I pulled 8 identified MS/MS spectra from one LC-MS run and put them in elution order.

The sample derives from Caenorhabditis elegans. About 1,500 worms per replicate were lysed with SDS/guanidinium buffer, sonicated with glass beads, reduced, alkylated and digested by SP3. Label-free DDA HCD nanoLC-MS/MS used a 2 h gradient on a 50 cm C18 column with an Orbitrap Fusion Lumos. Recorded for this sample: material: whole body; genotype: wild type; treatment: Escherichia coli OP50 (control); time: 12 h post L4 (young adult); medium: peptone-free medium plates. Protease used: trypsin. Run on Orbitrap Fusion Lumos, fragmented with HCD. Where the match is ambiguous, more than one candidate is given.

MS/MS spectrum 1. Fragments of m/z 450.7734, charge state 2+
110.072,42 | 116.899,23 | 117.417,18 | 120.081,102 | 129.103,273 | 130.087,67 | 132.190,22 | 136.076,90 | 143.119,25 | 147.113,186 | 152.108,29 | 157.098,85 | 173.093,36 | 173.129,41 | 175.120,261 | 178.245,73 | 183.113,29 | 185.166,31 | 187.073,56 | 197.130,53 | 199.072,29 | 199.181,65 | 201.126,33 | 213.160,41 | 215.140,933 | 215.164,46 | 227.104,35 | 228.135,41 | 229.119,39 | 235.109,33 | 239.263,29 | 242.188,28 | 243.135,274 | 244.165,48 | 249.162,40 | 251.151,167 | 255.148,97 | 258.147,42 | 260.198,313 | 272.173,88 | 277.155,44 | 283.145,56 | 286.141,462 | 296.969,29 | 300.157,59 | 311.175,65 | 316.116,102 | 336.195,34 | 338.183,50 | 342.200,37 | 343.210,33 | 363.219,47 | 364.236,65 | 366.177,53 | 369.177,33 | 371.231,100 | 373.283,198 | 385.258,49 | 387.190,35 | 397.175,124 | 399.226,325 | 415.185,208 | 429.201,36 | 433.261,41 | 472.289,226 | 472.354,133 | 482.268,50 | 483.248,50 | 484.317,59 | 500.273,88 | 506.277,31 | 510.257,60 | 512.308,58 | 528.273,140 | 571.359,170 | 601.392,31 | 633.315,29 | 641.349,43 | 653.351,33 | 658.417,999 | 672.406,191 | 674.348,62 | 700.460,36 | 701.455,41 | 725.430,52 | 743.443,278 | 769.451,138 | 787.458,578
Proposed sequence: LEGEVIIK [99%]
Modified residues: none
Measured neutral mass: 899.532 Da
Peaks accounted for: y6 = 658.417, a2 = 215.140, y7 = 787.458, internal GEV = 286.141, internal GEVI = 399.226, y2 = 260.198, b2 = 243.135, y1-H2O = 129.103, internal EGEV = 415.185, y3 = 373.283, y1 = 147.113, b5 = 528.273, y7-H2O = 769.451, y4 = 472.354, internal EGE = 316.116, a5 = 500.273, y1-NH3 = 130.087, b5-H2O = 510.257, b3 = 300.157, internal EG = 187.073, b6 = 641.349, internal VI = 213.160, internal EV = 229.119, b4 = 429.201, internal EV-CO = 201.126, internal VI-CO = 185.166, y5 = 601.392, y2-H2O = 242.188

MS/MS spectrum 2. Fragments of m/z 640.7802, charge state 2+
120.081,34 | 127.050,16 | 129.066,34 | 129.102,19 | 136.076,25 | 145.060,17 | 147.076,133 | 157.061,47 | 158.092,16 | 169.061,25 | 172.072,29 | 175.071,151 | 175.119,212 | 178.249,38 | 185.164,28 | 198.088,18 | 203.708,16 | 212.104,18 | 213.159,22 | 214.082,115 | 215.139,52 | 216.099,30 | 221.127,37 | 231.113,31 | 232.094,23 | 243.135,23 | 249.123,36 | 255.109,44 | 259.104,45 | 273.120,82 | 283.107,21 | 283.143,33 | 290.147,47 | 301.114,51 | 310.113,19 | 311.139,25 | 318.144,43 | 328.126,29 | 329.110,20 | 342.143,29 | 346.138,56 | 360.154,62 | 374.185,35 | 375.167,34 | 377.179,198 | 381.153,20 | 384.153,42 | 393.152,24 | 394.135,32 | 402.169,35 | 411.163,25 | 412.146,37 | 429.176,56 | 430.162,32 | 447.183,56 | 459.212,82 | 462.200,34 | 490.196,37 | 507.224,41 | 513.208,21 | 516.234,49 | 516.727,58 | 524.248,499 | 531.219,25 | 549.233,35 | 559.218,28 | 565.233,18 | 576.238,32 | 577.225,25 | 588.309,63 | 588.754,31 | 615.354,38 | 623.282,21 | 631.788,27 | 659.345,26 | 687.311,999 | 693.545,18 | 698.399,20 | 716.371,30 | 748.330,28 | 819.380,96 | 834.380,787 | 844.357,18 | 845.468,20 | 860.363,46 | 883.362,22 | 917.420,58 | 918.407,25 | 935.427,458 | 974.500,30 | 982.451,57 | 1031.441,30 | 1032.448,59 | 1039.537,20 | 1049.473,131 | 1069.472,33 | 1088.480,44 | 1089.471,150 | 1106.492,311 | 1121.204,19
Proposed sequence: SSGNTFYFSDR [99%]
Modified residues: none
Protein's organism: Caenorhabditis elegans
Measured neutral mass: 1279.546 Da
Peaks accounted for: y5 = 687.311, y6 = 834.380, y4 = 524.248, y7 = 935.427, y9 = 1106.492, y1 = 175.119, y3 = 377.179, b2 = 175.071, y9-NH3 = 1089.471, a2 = 147.076, y8 = 1049.473, b3-H2O = 214.082, y2-NH3 = 273.120, y7-H2O(2+) = 459.212, y3-NH3 = 360.154, y8-NH3 = 1032.448, y7-H2O = 917.420, y8-NH3(2+) = 516.727, b5-H2O = 429.176, b4 = 346.138, b5 = 447.183, y8-H2O(2+) = 516.234, b2-H2O = 157.061, y2 = 290.147, internal SGN = 259.104, y9-H2O = 1088.480, a4 = 318.144, y4-NH3 = 507.224, internal TF-CO = 221.127, internal TF = 249.123, imm F = 120.081, internal FY-CO = 283.143, b6-H2O = 576.238, b5-NH3 = 430.162, internal TF-H2O = 231.113, y10-NH3(2+) = 588.754, internal NT = 216.099, b4-H2O = 328.126, internal GN = 172.072, internal FY = 311.139, imm Y = 136.076, y7-NH3 = 918.407, b6-NH3 = 577.225, b3 = 232.094, b4-NH3 = 329.110, internal NT-H2O = 198.088, internal SG = 145.060, internal SG-H2O = 127.050, y1-NH3 = 158.092

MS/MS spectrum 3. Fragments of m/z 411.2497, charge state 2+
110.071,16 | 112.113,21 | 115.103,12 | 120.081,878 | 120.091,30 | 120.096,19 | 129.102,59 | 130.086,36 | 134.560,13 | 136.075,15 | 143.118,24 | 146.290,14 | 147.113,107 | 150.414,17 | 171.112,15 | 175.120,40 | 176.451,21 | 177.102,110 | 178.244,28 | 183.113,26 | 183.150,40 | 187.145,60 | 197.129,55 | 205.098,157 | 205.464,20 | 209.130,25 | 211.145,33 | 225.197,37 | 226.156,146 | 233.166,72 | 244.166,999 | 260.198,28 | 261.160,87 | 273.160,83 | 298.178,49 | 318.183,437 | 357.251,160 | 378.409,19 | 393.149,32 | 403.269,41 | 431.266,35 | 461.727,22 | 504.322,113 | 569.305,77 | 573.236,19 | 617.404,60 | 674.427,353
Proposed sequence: FGLFLPK [99%]
Modified residues: none
Protein's organism: Caenorhabditis elegans
Measured neutral mass: 820.485 Da
Peaks accounted for: y2 = 244.166, imm F = 120.081, b3 = 318.183, y6 = 674.427, y3 = 357.251, b2 = 205.098, y2-H2O = 226.156, y4 = 504.322, a2 = 177.102, y1 = 147.113, internal LF = 261.160, internal LF-CO = 233.166, y5 = 617.404, y1-H2O = 129.102, internal LP-CO = 183.150, y1-NH3 = 130.086, internal GLFL = 431.266, internal LP = 211.145, internal GL-CO = 143.118, internal GL = 171.112

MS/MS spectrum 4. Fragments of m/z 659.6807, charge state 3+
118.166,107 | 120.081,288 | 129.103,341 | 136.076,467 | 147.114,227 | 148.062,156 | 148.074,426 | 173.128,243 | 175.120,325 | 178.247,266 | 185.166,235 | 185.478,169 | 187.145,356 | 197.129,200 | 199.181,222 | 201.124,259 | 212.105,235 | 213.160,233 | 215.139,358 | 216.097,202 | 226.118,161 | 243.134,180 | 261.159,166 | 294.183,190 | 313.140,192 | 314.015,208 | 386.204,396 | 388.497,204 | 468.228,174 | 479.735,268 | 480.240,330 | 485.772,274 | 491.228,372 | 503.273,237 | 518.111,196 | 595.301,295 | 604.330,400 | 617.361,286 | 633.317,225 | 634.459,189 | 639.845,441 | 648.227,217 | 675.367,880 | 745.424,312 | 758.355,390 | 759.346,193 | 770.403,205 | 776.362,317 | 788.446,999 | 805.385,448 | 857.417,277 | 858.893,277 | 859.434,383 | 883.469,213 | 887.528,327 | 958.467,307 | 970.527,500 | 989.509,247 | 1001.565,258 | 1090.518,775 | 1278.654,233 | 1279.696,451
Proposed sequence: [-17.0265]-QLHEPSTVTNVLATVEQK [99%]
Modified residues: cyclisation to pyroglutamate on the N-terminus
Protein's organism: Caenorhabditis elegans
Measured neutral mass: 1976.020 Da
Peaks accounted for: y7 = 788.446, y6 = 675.367, b10 = 1090.518, y5 = 604.330, y3-H2O = 386.204, b7-H2O = 758.355, b4 = 491.228, y1-H2O = 129.103, y8 = 887.528, b7 = 776.362, b9-H2O = 958.467, b11(2+) = 595.301, b8-H2O = 857.417, b9-H2O(2+) = 479.735, y9 = 1001.565, y4 = 503.273, y1 = 147.114, a2 = 197.129, b7-NH3 = 759.346

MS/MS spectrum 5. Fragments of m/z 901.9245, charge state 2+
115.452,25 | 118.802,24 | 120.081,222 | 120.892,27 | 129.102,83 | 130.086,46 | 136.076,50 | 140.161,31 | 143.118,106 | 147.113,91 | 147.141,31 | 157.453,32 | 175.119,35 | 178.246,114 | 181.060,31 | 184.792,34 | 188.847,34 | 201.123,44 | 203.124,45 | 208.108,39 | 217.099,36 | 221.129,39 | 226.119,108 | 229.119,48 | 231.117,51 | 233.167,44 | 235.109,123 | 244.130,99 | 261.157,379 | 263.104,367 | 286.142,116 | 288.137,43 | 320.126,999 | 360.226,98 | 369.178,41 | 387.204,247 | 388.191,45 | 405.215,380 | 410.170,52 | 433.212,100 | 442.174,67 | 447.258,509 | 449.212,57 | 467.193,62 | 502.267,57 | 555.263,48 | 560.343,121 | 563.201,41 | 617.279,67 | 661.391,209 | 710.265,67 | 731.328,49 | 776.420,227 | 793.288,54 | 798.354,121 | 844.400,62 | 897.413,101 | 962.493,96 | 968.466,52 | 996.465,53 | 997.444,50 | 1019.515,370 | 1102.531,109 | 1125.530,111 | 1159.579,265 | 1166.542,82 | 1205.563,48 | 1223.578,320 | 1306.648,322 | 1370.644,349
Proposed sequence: FDGIFGM[+15.9949]GWDTISVNK [99%]
Modified residues: oxidation on M7
Protein's organism: Caenorhabditis elegans
Measured neutral mass: 1801.834 Da
Peaks accounted for: b3 = 320.126, y4 = 447.258, a4 = 405.215, y2 = 261.157, y9 = 1019.515, b2 = 263.104, y12 = 1370.644, y12-CH4SO = 1306.648, y11 = 1223.578, y11-CH4SO = 1159.579, y7 = 776.420, imm F = 120.081, y6 = 661.391, a2 = 235.109, y5 = 560.343, internal DGI = 286.142, b4 = 433.212, y2-NH3 = 244.130, y3 = 360.226, y8 = 962.493, y1 = 147.113, y1-H2O = 129.102, y10 = 1166.542, y11-H2O = 1205.563, y1-NH3 = 130.086, internal IS = 201.123

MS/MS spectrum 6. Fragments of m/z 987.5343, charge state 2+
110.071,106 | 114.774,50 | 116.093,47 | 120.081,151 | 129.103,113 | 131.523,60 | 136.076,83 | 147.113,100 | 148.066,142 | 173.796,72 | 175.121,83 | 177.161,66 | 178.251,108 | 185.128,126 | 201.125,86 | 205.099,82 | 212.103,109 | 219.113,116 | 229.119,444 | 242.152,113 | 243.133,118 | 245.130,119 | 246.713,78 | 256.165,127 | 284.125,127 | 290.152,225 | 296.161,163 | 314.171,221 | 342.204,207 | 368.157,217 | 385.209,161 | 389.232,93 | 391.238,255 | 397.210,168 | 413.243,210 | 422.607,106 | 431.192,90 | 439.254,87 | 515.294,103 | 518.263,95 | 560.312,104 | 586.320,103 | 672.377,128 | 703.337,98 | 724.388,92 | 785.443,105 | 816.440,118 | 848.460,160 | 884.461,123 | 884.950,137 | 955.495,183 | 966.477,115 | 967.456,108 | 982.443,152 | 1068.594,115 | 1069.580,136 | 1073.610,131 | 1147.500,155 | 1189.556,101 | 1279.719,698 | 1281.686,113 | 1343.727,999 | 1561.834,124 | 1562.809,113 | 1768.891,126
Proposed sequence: VELAAFPGELVAM[+15.9949]QLIEK [90%]
Modified residues: oxidation on M13
Protein's organism: Caenorhabditis elegans
Measured neutral mass: 1973.054 Da
Peaks accounted for: y12 = 1343.727, b2 = 229.119, internal AAF = 290.152, internal ELA = 314.171, b4 = 413.243, b3 = 342.204, internal PGEL = 397.210, internal ELA-H2O = 296.161, internal ELAA = 385.209, y7 = 848.460, imm F = 120.081, y12(2+) = 672.377, internal LAA = 256.165, internal PGE = 284.125, y14 = 1561.834, y1-H2O = 129.103, y10-H2O(2+) = 586.320, y1 = 147.113, y3 = 389.232, internal FPGE = 431.192, a2 = 201.125

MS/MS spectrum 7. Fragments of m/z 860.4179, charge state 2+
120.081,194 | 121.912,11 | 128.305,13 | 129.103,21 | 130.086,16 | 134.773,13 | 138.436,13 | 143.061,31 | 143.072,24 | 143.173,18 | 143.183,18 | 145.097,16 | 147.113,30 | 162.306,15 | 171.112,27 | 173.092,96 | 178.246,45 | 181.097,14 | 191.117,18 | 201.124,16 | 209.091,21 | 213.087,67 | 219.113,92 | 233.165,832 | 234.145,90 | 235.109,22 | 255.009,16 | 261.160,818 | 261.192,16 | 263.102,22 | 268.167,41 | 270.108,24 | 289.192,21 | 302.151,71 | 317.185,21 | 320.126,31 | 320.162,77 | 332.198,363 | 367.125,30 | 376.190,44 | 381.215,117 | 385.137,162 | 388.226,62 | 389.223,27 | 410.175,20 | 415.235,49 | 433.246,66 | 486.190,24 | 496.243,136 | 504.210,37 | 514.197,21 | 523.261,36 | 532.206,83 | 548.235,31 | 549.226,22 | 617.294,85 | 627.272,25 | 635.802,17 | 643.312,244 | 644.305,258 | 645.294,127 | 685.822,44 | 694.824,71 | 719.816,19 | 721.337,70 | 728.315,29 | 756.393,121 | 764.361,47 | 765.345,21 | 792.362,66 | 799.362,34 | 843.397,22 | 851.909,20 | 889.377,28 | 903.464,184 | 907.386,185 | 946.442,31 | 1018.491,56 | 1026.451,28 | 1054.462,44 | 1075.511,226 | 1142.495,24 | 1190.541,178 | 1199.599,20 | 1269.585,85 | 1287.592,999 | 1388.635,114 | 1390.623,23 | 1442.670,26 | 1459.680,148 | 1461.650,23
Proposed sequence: LFATPDGDFLFDFSK [99%]
Modified residues: none
Protein's organism: Caenorhabditis elegans
Measured neutral mass: 1718.821 Da
Peaks accounted for: y11 = 1287.592, a2 = 233.165, b2 = 261.160, b3 = 332.198, y11(2+) = 644.305, y5 = 643.312, y9 = 1075.511, imm F = 120.081, y7 = 903.464, y10 = 1190.541, internal PDGD = 385.137, y13 = 1459.680, y4 = 496.243, internal PDGDFL = 645.294, y6 = 756.393, y3 = 381.215, y12 = 1388.635, internal AT = 173.092, internal FA = 219.113, y2 = 234.145, y11-H2O = 1269.585, internal PDGDF = 532.206, internal FAT = 320.162, internal FAT-H2O = 302.151, y12(2+) = 694.824, y13-H2O(2+) = 721.337, internal PD = 213.087, b4 = 433.246, y8 = 1018.491, b4-H2O = 415.235, internal DFL = 376.190, y12-H2O(2+) = 685.822, b8-H2O = 799.362, b9-H2O = 946.442, internal GDF = 320.126, y1 = 147.113, internal PDG = 270.108, internal DF = 263.102, internal FS = 235.109, y1-H2O = 129.103, precursor-NH3(2+) = 851.909, internal FDF = 410.175, internal FA-CO = 191.117, y1-NH3 = 130.086, internal AT-CO = 145.097

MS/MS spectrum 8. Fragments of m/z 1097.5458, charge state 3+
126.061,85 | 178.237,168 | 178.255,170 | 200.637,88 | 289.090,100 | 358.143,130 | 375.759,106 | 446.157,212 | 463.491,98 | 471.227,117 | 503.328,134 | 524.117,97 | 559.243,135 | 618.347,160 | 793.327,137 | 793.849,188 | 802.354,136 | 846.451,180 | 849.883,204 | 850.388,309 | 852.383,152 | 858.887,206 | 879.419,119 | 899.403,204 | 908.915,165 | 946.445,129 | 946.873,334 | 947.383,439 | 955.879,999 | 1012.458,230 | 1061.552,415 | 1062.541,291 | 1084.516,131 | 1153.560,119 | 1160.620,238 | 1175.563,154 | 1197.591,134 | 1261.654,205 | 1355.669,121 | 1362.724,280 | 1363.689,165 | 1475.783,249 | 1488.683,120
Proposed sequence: IPQDDLDRLMSAC[+57.0215]GGSVLTTVSQIDDSVLGK [90%]
Modified residues: carbamidomethylation on C13
Protein's organism: Caenorhabditis elegans
Measured neutral mass: 3289.616 Da
Peaks accounted for: y10 = 1061.552, b16-NH3(2+) = 850.388, y13 = 1362.724, y14 = 1475.783, y11 = 1160.620, b16(2+) = 858.887, y12 = 1261.654, b17-H2O(2+) = 899.403, b16-H2O(2+) = 849.883, y8 = 846.451, y6 = 618.347, y5 = 503.328, b10 = 1197.591, b12 = 1355.669